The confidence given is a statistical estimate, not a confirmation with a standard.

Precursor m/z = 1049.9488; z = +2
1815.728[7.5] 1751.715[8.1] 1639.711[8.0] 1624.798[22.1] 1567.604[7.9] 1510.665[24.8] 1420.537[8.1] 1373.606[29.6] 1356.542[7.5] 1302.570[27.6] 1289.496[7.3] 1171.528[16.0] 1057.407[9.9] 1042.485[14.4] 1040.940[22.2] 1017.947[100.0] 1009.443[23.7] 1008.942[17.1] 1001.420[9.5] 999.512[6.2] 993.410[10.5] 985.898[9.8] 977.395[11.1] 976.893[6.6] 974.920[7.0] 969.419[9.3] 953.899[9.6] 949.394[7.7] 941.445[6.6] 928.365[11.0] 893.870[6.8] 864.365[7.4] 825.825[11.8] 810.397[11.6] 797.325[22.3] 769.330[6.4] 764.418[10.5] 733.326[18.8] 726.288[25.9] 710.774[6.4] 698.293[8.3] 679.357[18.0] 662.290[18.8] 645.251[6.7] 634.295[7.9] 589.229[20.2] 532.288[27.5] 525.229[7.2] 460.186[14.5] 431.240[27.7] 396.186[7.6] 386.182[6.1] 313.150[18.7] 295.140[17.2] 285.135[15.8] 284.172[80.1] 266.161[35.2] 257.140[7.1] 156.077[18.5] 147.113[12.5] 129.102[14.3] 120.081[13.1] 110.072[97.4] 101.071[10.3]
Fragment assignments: 147.113 -> y1, 284.172 -> y2, 431.240 -> y3, 532.288 -> y4, 679.357 -> y5, 810.397 -> y6, 941.445 -> y7, 1042.485 -> y8, 1171.528 -> y9, 1302.570 -> y10, 1373.606 -> y11, 1510.665 -> y12, 1639.711 -> y13, 893.870 -> y14(2+), 1001.420 -> y16(2+), 313.150 -> b3, 460.186 -> b4, 589.229 -> b5, 726.288 -> b6, 797.325 -> b7, 928.365 -> b8, 1057.407 -> b9, 1289.496 -> b11, 645.251 -> b11(2+), 1420.537 -> b12, 710.774 -> b12(2+), 1567.604 -> b13, 1815.728 -> b15, 976.893 -> b16(2+), 129.102 -> y1-H2O, 266.161 -> y2-H2O, 949.394 -> y15-NH3(2+), 969.419 -> y16-CH4SO(2+), 295.140 -> b3-H2O, 396.186 -> b4-CH4SO, 525.229 -> b5-CH4SO, 662.290 -> b6-CH4SO, 733.326 -> b7-CH4SO, 864.365 -> b8-CH4SO, 993.410 -> b9-CH4SO, 1356.542 -> b12-CH4SO, 825.825 -> b14-H2O(2+), 1751.715 -> b15-CH4SO, 698.293 -> a6, 769.330 -> a7, 1017.947 -> parent-CH4SO(2+), 1040.940 -> parent-H2O(2+), 257.140 -> internal FH-CO, 285.135 -> internal FH, 386.182 -> internal TFH, 101.071 -> imm Q, 110.072 -> imm H, 120.081 -> imm F, 977.395 -> b16(2+) iso1
Sequence: PSQM(ox)EHAMETMMFTFHK
Confidence: very strong
Lower-ranked matches: none close
Modified residues: oxidation on M4
Error: +2.4 ppm
Bonds covered: 15 of 16
Protein match: Protein S100-A10 (S100A10, P60903)
Protein positions: 2-18

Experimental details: Taxon: Homo sapiens. Experimental condition: material: saliva; clinical group: healthy; fraction: 1. The proteins were cleaved with trypsin. Fragmentation mode: HCD.